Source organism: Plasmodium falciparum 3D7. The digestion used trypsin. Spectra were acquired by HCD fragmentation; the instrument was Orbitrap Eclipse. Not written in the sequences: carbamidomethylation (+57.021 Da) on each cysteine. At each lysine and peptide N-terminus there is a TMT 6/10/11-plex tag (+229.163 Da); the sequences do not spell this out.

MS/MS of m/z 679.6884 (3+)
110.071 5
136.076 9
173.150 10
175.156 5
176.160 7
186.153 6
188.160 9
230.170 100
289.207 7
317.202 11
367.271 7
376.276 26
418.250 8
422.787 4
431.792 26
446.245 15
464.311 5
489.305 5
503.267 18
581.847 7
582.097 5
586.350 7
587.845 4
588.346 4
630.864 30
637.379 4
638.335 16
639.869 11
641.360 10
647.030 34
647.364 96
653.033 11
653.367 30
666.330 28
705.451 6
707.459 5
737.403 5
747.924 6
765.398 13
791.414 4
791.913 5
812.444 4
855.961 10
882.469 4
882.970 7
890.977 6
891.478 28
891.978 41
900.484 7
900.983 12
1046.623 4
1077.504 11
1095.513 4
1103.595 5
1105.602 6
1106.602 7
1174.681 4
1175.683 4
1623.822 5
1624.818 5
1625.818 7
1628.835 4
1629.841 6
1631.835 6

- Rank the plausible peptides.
  1) SEGYVQS[Phospho]DEKK (prob. 99%)

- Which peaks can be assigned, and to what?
  - 376.28: y1
- 367.27: y2++
- 431.79: y3++
- 489.31: y4++
- 317.20: b1
- 446.25: b2
- 503.27: b3
- 666.33: b4
- 765.40: b5
- 422.79: y3-H2O++
- 1046.62: y5-H3PO4
- 1174.68: y6-H3PO4
- 587.85: y6-H3PO4++
- 637.38: y7-H3PO4++
- 1077.50: b8-H3PO4
- 289.21: a1
- 418.25: a2
- 638.34: a4
- 737.40: a5
- 647.03: parent-H3PO4+++
- 136.08: immonium Y
- 230.17: whole tag
- 588.35: y6-H3PO4++ iso1
- 1175.68: y6-H3PO4 iso1

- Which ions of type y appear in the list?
  y1, y2, y3 and y4.

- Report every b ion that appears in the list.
  b1, b2, b3, b4 and b5.